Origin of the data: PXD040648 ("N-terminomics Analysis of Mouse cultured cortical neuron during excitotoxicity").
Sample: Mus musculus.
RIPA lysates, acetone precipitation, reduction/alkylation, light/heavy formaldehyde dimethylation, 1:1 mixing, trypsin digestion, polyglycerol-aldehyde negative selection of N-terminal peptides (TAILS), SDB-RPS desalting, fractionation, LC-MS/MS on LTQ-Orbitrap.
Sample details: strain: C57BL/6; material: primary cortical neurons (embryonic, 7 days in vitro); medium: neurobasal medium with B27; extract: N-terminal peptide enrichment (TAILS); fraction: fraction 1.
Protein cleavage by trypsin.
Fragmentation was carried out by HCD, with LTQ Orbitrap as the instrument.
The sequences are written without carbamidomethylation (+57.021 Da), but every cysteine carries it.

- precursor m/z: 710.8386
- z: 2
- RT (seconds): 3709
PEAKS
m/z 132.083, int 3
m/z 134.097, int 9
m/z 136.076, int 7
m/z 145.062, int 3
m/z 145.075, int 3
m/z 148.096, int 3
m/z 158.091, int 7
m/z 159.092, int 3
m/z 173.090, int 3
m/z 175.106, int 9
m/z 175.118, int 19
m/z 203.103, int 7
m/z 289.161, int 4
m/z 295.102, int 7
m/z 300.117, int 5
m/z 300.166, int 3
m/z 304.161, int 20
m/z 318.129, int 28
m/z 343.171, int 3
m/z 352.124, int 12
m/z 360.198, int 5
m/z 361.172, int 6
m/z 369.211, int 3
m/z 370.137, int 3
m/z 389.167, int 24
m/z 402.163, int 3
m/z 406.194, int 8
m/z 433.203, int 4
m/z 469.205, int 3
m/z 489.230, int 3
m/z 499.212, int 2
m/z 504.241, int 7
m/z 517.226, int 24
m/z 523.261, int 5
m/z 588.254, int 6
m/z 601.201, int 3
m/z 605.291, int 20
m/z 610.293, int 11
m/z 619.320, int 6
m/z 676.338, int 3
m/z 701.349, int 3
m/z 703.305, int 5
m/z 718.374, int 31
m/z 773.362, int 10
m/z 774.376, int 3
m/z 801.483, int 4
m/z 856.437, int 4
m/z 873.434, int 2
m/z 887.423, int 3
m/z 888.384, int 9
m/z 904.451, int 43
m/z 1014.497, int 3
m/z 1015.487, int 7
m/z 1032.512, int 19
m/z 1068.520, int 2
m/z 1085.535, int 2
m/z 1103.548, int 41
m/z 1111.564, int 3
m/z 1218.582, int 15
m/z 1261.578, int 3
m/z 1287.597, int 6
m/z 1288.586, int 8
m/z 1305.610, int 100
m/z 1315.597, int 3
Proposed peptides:
  [Dimethyl]-SSDAQWLTAEER, probability 0.90
Modified residues: dimethylation on the N-terminus | Theoretical neutral mass: 1419.6630 Da | Bond coverage: 11 of 11 | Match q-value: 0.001 | Protein match: Pterin-4-alpha-carbinolamine dehydratase 2 (Pcbd2, Q9CZL5) | Measured neutral mass: 1419.663 Da
Peak annotations:
  158.091 y1-NH3
  159.092 immonium W
  173.090 internal TA
  175.106 a2
  175.118 y1
  203.103 b2
  300.117 b3-H2O
  304.161 y2
  318.129 b3
  361.172 a4
  389.167 b4
  402.163 internal SDAQ
  433.203 y3
  489.230 a5
  499.212 b5-H2O
  504.241 y4
  517.226 b5
  605.291 y5
  701.349 y6-NH3
  703.305 b6
  718.374 y6
  887.423 y7-NH3
  904.451 y7
  1014.497 y8-H2O
  1015.487 y8-NH3
  1032.512 y8
  1085.535 y9-H2O
  1103.548 y9
  1218.582 y10
  1287.597 y11-H2O
  1288.586 y11-NH3
  1305.610 y11